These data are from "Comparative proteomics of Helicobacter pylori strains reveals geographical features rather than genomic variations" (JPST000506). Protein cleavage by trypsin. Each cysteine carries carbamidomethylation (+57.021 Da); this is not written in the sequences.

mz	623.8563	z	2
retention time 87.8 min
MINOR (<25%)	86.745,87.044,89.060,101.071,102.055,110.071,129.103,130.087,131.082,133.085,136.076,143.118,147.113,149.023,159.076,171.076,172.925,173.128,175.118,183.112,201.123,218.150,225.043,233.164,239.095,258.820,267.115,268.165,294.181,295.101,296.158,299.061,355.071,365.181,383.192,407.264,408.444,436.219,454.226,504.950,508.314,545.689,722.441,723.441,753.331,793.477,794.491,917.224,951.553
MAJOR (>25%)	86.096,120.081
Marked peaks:
86.096,imm L/I
101.071,imm Q
120.081,imm F
129.103,y1-18
130.087,y1-17
131.082,internal SA-28
147.113,y1
159.076,internal SA
173.128,internal LS-28
183.112,internal LS-18
201.123,internal LS
268.165,a3
294.181,y2
296.158,b3
365.181,b4-18
383.192,b4
407.264,y3
436.219,b5-18
454.226,b5
508.314,y4
722.441,y6
793.477,y7
794.491,y7 iso1
951.553,y9
Top candidate: [Gln->pyro-Glu]-QALSAATLTLFK (confidence 0.99)
PTMs: cyclisation to pyroglutamate on the N-terminus
Molecular formula: C58H95N13O17
Calculated monoisotopic mass: 1245.6969 Da
Share of listed intensity explained: 69%
Organism: Helicobacter pylori